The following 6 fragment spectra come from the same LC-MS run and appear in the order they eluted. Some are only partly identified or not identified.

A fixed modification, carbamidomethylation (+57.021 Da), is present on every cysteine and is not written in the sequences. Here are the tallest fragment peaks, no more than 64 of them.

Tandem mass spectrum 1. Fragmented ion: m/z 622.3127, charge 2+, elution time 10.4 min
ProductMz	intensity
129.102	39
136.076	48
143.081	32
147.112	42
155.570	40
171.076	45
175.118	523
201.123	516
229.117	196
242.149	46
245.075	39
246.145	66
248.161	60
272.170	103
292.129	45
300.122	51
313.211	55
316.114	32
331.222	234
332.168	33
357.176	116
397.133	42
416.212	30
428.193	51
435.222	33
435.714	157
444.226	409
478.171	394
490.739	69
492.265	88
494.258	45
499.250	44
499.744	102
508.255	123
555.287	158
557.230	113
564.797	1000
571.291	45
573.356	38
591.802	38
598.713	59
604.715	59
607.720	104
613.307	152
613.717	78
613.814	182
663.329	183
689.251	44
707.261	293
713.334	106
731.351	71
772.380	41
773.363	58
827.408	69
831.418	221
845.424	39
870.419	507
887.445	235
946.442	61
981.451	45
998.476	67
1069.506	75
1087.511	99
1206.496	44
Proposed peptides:
- DIQPW[Oxidation]QERR - moderate
Neutral mass: 1242.611 Da
Fragment assignments:
| m/z | ion |
|---|---|
| 175.118 | y1 |
| 201.123 | a2 |
| 229.117 | b2 |
| 242.149 | IQ internal |
| 331.222 | y2 |
| 357.176 | b3 |
| 428.193 | QPW[Oxidation] internal |
| 435.222 | y6-H2O(2+) |
| 435.714 | y6-NH3(2+) |
| 444.226 | y6(2+) |
| 499.250 | y7-H2O(2+) |
| 499.744 | y7-NH3(2+) |
| 508.255 | y7(2+) |
| 557.230 | PW[Oxidation]QE internal |
| 564.797 | y8(2+) |
| 571.291 | y4-NH3 |
| 613.307 | precursor-H2O(2+) |
| 713.334 | PW[Oxidation]QER internal |
| 772.380 | y5-H2O |
| 773.363 | y5-NH3 |
| 870.419 | y6-NH3 |
| 887.445 | y6 |
| 998.476 | y7-NH3 |
| 1069.506 | b8 |

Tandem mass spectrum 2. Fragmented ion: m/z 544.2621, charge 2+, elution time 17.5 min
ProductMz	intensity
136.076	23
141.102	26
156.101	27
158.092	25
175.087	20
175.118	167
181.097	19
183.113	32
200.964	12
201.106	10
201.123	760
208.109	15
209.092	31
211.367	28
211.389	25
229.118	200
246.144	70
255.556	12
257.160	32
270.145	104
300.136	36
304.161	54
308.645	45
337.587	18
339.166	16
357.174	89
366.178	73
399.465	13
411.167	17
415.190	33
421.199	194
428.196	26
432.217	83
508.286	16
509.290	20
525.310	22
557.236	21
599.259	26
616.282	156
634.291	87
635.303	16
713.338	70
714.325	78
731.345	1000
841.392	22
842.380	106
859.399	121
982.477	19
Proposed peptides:
- DIQPW[Oxidation]QER - moderate
Neutral mass: 1086.510 Da
Fragment assignments:
| m/z | ion |
|---|---|
| 158.092 | y1-NH3 |
| 175.118 | y1 |
| 201.123 | a2 |
| 229.118 | b2 |
| 300.136 | PW[Oxidation] internal |
| 304.161 | y2 |
| 308.645 | y4-H2O(2+) |
| 339.166 | b3-H2O |
| 357.174 | b3 |
| 366.178 | y5(2+) |
| 415.190 | y3-NH3 |
| 421.199 | y6-H2O(2+) |
| 432.217 | y3 |
| 557.236 | PW[Oxidation]QE internal |
| 616.282 | y4-H2O |
| 634.291 | y4 |
| 713.338 | y5-H2O |
| 714.325 | y5-NH3 |
| 731.345 | y5 |
| 841.392 | y6-H2O |
| 842.380 | y6-NH3 |
| 859.399 | y6 |

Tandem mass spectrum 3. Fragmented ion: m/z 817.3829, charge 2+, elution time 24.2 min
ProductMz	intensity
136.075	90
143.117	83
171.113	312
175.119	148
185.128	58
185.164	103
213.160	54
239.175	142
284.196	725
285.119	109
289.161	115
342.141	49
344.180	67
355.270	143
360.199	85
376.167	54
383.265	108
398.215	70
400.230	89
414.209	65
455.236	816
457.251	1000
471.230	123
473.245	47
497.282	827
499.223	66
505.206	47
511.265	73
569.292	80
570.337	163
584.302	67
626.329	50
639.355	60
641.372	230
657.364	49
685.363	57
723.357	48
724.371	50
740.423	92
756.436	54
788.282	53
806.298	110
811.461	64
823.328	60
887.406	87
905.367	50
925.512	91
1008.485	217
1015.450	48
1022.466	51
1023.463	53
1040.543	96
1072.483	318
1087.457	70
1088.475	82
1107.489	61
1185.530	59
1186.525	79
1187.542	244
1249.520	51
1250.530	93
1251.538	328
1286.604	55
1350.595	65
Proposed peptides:
- VALDYGQM[Oxidation]NEPPGAR - moderate
Neutral mass: 1632.751 Da
Fragment assignments:
| m/z | ion |
|---|---|
| 136.075 | imm Y |
| 143.117 | a2 |
| 171.113 | b2 |
| 175.119 | y1 |
| 284.196 | b3 |
| 400.230 | y4 |
| 497.282 | y5 |
| 626.329 | y6 |
| 887.406 | y8 |
| 1008.485 | y10-CH4SO |
| 1072.483 | y10 |

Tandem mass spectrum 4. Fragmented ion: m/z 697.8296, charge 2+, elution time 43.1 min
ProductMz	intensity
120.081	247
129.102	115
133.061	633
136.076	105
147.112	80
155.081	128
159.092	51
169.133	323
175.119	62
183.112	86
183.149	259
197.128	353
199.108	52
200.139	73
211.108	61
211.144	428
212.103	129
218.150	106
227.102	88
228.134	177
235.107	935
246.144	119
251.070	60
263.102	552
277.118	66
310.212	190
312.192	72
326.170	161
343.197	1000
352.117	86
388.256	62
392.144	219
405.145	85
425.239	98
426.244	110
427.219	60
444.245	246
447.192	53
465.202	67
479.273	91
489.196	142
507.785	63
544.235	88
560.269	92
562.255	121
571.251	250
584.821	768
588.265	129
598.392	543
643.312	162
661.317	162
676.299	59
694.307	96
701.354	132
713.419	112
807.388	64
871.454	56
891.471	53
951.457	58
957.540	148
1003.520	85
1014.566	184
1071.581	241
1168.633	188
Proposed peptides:
- DFEPVLSM[Dioxidation]TPLN - strong
Mods: dioxidation on M8 | Chemical formula: C61H95N13O22S | Precursor mass error: +0.8 ppm | From protein: Photosystem II CP43 reaction center protein (psbC, P56778) | Position in protein: 462-473 | Neutral mass: 1393.645 Da
Fragment assignments:
| m/z | ion |
|---|---|
| 120.081 | imm F |
| 133.061 | y1 |
| 169.133 | PV-CO internal |
| 183.149 | PL-CO internal |
| 197.128 | PV internal |
| 199.108 | TP internal |
| 211.144 | PL internal |
| 227.102 | EP internal |
| 228.134 | y2-H2O |
| 235.107 | a2 |
| 246.144 | y2 |
| 251.070 | SM[Dioxidation] internal |
| 263.102 | b2 |
| 277.118 | FE internal |
| 310.212 | PVL internal |
| 312.192 | TPL internal |
| 326.170 | y3-NH3 |
| 343.197 | y3 |
| 352.117 | SM[Dioxidation]T internal |
| 392.144 | b3 |
| 427.219 | y4-NH3 |
| 444.245 | y4 |
| 465.202 | LSM[Dioxidation]T internal |
| 489.196 | b4 |
| 560.269 | a5 |
| 588.265 | b5 |
| 661.317 | PVLSM[Dioxidation]T internal |
| 676.299 | y6-H2O |
| 694.307 | y6 |
| 701.354 | b6 |
| 807.388 | y7 |
| 1003.520 | y9 |

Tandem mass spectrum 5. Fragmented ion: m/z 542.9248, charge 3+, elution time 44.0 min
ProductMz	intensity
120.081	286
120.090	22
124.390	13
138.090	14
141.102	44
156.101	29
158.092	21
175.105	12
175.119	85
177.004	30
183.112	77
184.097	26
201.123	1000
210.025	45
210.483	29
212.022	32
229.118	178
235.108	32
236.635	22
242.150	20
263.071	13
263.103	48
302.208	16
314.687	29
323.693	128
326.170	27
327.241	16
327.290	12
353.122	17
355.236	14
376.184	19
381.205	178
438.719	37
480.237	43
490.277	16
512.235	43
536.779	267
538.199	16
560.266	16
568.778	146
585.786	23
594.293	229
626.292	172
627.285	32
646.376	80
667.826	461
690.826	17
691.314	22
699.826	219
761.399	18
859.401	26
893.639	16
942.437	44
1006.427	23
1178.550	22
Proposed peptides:
- DLFDIM[Oxidation]DDW[Oxidation]LRR - moderate
Neutral mass: 1625.753 Da
Fragment assignments:
| m/z | ion |
|---|---|
| 120.081 | imm F |
| 158.092 | y1-NH3 |
| 175.119 | y1 |
| 201.123 | a2 |
| 229.118 | b2 |
| 235.108 | FD-CO internal |
| 263.071 | M[Oxidation]D internal |
| 263.103 | FD internal |
| 323.693 | y4(2+) |
| 376.184 | b3 |
| 381.205 | y5(2+) |
| 438.719 | y6(2+) |
| 480.237 | y7-CH4SO(2+) |
| 512.235 | y7(2+) |
| 536.779 | y8-CH4SO(2+) |
| 560.266 | y8-NH3(2+) |
| 568.778 | y8(2+) |
| 594.293 | y9-CH4SO(2+) |
| 626.292 | y9(2+) |
| 646.376 | y4 |
| 667.826 | y10-CH4SO(2+) |
| 690.826 | y10-H2O(2+) |
| 691.314 | y10-NH3(2+) |
| 699.826 | y10(2+) |
| 761.399 | y5 |
| 859.401 | y6-NH3 |

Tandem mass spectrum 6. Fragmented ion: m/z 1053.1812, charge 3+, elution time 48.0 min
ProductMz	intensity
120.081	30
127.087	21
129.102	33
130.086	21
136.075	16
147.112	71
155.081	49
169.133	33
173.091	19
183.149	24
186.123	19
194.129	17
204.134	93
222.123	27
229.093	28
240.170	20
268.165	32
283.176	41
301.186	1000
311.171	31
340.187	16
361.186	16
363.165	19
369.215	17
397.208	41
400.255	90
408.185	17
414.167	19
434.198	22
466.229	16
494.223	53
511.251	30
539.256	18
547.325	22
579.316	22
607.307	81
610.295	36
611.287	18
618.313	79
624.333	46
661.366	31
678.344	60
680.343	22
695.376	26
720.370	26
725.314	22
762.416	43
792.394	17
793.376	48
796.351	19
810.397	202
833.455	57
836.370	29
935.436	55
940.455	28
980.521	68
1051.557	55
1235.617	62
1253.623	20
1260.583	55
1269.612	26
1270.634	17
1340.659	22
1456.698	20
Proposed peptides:
- GPIENLFDHLADPVANNAWSYATNFVPGK - moderate
- GPIENLYDHIADPVANNAWAYATNFVPGK - very weak
Neutral mass: 3156.522 Da
Fragment assignments, taking the likeliest candidate:
| m/z | ion |
|---|---|
| 120.081 | imm F |
| 127.087 | a2 |
| 129.102 | y1-H2O |
| 130.086 | y1-NH3 |
| 136.075 | imm Y |
| 147.112 | y1 |
| 155.081 | b2 |
| 173.091 | AT internal |
| 186.123 | y2-H2O |
| 204.134 | y2 |
| 229.093 | NN internal |
| 240.170 | a3 |
| 268.165 | b3 |
| 283.176 | y3-H2O |
| 301.186 | y3 |
| 340.187 | PIE internal |
| 361.186 | NFV internal |
| 363.165 | TNF internal |
| 369.215 | a4 |
| 397.208 | b4 |
| 400.255 | y4 |
| 494.223 | b5-NH3 |
| 511.251 | b5 |
| 547.325 | y5 |
| 607.307 | b6-NH3 |
| 624.333 | b6 |
| 661.366 | y6 |
| 762.416 | y7 |
| 833.455 | y8 |
| 1340.659 | y12 |

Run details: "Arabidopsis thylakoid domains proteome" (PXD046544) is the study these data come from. Biological source: Arabidopsis thaliana. Experimental condition: strain: Col-0; genotype: wild type; material: thylakoid grana fraction. Proteins were cut into peptides with trypsin. The fragmentation method was HCD, and the measurements were made on Q Exactive.